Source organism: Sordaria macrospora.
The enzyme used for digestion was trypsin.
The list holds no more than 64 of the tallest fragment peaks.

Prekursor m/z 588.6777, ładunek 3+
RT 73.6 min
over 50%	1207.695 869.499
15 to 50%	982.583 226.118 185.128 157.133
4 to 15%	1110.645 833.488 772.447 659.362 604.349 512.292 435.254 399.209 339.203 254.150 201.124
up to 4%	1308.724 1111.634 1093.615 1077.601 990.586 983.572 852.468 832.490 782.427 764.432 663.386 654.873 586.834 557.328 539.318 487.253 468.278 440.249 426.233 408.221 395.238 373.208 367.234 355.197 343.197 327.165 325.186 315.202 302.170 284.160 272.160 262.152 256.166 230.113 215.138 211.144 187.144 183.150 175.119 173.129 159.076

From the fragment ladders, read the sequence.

The precursor's neutral mass is 1763.011 Da, given m/z 588.6777 and charge 3+.

Reading from the C-terminal end, the y series starts at water plus a proton (19.018):
y1 175.119: +156.101 = R
y2 262.152: +87.033 = S
y3 399.209: +137.057 = H
y4 512.292: +113.083 = L/I
y5 659.362: +147.070 = F
y6 772.447: +113.085 = L/I
y7 869.499: +97.052 = P
y8 982.583: +113.084 = L/I
y9 1110.645: +128.062 = Q
y10 1207.695: +97.050 = P
Subtract the last y ion from the whole peptide (MH+): 556.32 = a gap (residues unknown)

b ions: N-terminus first, starting mass one proton (1.007):
b2 185.128: +184.121 = a gap that fits A + L/I (order open)
b3 256.166: +71.038 = A
b4 343.197: +87.031 = S
b6 557.328: +214.131 = a gap that fits L/I + T (order open)

Result: <gap 184.121>AS<gap 214.131>PQLPLFLHSR, incomplete where a mass is shown. L is written for L/I.

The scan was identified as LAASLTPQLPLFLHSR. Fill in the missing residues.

- LA: calculated 184.121, observed 184.121
- LT: calculated 214.132, observed 214.131
Total: 1763.009 Da calculated, 1763.011 Da from the precursor.

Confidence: near certain, 99%
Assignments: a2 (157.133) | internal AS (159.076) | internal SL-CO (173.129) | y1 (175.119) | internal LP-CO (183.150) | b2 (185.128) | internal LT-CO (187.144) | internal SL (201.124) | internal LP (211.144) | internal LT (215.138) | internal PQ (226.118) | internal AAS (230.113) | internal ASL-H2O (254.150) | b3 (256.166) | y2 (262.152) | internal ASL (272.160) | internal SLT-H2O (284.160) | internal SLT (302.170) | a4 (315.202) | b4-H2O (325.186) | internal TPQ (327.165) | internal PQL (339.203) | b4 (343.197) | internal ASLT (373.208) | y3 (399.209) | y7²⁺ (435.254) | internal LTPQ (440.249) | y4 (512.292) | b6-H2O (539.318) | b6 (557.328) | y10²⁺ (604.349) | y11²⁺ (654.873) | y5 (659.362) | b8-H2O (764.432) | y6 (772.447) | y7-NH3 (852.468) | y7 (869.499) | y8 (982.583) | y9-NH3 (1093.615) | y9 (1110.645) | y10 (1207.695)